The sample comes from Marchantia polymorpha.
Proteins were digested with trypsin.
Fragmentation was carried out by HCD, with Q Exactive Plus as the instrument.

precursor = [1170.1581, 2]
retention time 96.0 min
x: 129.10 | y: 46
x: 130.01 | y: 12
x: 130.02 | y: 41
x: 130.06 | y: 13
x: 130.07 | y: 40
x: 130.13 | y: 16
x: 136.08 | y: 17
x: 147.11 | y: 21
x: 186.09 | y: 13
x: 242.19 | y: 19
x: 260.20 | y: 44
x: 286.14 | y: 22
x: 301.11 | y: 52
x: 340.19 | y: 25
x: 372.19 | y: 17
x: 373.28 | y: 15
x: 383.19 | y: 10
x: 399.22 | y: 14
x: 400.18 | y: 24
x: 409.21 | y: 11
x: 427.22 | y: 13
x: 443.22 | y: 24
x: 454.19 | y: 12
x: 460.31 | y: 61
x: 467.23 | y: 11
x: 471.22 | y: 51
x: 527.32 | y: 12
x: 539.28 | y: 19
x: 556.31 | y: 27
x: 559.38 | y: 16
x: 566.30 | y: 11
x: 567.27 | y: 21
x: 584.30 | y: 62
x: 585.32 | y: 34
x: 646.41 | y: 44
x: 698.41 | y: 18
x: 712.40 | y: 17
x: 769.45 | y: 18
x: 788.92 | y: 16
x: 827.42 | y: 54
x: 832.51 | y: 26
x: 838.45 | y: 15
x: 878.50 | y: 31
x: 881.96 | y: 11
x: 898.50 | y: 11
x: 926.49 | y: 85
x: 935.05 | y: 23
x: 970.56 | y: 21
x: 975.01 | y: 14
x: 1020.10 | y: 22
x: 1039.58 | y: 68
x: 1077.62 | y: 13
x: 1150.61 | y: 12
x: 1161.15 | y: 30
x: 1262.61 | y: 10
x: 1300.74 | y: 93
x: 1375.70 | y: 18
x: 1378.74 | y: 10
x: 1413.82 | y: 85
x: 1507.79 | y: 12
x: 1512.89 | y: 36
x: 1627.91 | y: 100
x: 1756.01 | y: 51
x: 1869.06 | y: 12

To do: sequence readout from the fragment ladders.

Precursor record: m/z 1170.1581 | charge 2+ | neutral mass 2338.302 Da.

In the y series, reading runs from the C-terminus and begins at water plus a proton (19.018):
y1 147.11: +128.09 = K
y2 260.20: +113.09 = L/I
y3 373.28: +113.08 = L/I
y4 460.31: +87.03 = S
y5 559.38: +99.07 = V
y6 646.41: +87.03 = S
y8 832.51: +186.10 = a mass that would fit S + V
y? 1300.74: +468.23 = residues left unassigned
y? 1413.82: +113.08 = L/I
y? 1512.89: +99.07 = V
y? 1627.91: +115.02 = D
y? 1756.01: +128.10 = K
Intact peptide (MH+) less the final y ion: 583.30 = residues left unassigned

From a start of one proton (1.007), the b ions read from the N-terminal end:
b2 186.09: +185.08 = a mass that would fit A + N, or G + Q
b3 301.11: +115.02 = D
b4 400.18: +99.07 = V
b5 471.22: +71.04 = A
b6 584.30: +113.08 = L/I
b7 712.40: +128.10 = K
b8 827.42: +115.02 = D
b9 926.49: +99.07 = V
b10 1039.58: +113.09 = L/I
b? 1507.79: +468.21 = residues left unassigned

Together the steps give <185.08>DVALKDVL<468.21><186.10>SVSLLK, with each open stretch written as its mass. Leu and Ile weigh the same, so both are written L.

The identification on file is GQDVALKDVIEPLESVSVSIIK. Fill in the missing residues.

The gap of 185.08 is GQ, calculated 185.080.
The gap of 468.21 is EPLE, calculated 468.222.
The gap of 186.10 is SV, calculated 186.100.
The whole peptide comes to 2338.300 Da, against 2338.302 measured.

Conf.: 99%
Labelled peaks:
| m/z | ion |
|---|---|
| 147.11 | y1 |
| 260.20 | y2 |
| 373.28 | y3 |
| 460.31 | y4 |
| 559.38 | y5 |
| 646.41 | y6 |
| 832.51 | y8 |
| 1300.74 | y12 |
| 1413.82 | y13 |
| 1512.89 | y14 |
| 1627.91 | y15 |
| 1756.01 | y16 |
| 878.50 | y16++ |
| 935.05 | y17++ |
| 970.56 | y18++ |
| 1020.10 | y19++ |
| 1077.62 | y20++ |
| 186.09 | b2 |
| 301.11 | b3 |
| 400.18 | b4 |
| 471.22 | b5 |
| 584.30 | b6 |
| 712.40 | b7 |
| 827.42 | b8 |
| 926.49 | b9 |
| 1039.58 | b10 |
| 1507.79 | b14 |
| 129.10 | y1-H2O |
| 242.19 | y2-H2O |
| 698.41 | y13-H2O++ |
| 454.19 | b5-NH3 |
| 566.30 | b6-H2O |
| 567.27 | b6-NH3 |
| 1150.61 | b11-H2O |
| 788.92 | b15-H2O++ |
| 838.45 | b16-H2O++ |
| 881.96 | b17-H2O++ |
| 975.01 | b19-H2O++ |
| 372.19 | a4 |
| 443.22 | a5 |
| 556.31 | a6 |
| 898.50 | a9 |
| 1161.15 | p-H2O++ |
| 286.14 | int. DVA |
| 340.19 | int. IEP |
| 399.22 | int. DVAL |
| 427.22 | int. PLES |